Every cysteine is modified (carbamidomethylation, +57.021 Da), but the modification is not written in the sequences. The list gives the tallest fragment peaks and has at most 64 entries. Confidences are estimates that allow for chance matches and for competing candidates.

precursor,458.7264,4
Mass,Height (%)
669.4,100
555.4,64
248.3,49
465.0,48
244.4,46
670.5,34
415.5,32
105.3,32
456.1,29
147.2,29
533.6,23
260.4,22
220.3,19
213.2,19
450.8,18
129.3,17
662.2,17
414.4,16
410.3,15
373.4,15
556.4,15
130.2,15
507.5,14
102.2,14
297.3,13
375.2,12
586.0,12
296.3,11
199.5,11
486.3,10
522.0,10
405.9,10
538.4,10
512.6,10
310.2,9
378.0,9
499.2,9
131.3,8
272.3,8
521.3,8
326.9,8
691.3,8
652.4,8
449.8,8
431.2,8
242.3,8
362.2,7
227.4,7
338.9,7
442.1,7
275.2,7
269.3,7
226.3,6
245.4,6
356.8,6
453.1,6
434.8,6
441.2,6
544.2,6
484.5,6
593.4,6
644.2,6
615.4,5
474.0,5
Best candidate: KLMHMADTIEEGTMPK (99%)
PTMs: none
Chemical formula: C77H130N20O25S3
Theoretical neutral mass: 1830.8678 Da
Precursor error: +4.7 ppm
Share of listed intensity explained: 26%
Bonds covered: 11 of 15
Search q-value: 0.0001
Species: Mus musculus
Precursor neutral mass: 1830.876 Da
Stretches of unproven order: K1-L2, H4-A6, G12-T13
Explained peaks: 147.2 = y1 | 244.4 = y2 | 375.2 = y3 | 533.6 = y5 | 242.3 = b2 | 373.4 = b3 | 356.8 = b6 2+ | 414.4 = b7 2+ | 465.0 = b8 2+ | 521.3 = b9 2+ | 586.0 = b10 2+ | 129.3 = y1-H2O | 226.3 = y2-H2O | 662.2 = y12 2+ or y6

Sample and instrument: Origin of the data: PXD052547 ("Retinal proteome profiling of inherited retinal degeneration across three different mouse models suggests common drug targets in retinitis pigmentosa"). Sample: Mus musculus. Sample conditions: material: retina; genotype: RhoP23H/WT heterozygous; health: retinitis pigmentosa model (autosomal dominant). Enzyme: trypsin. Spectra from Orbitrap Fusion Lumos, fragmentation method HCD. Fragment masses are of low resolution, good to about 0.5 m/z.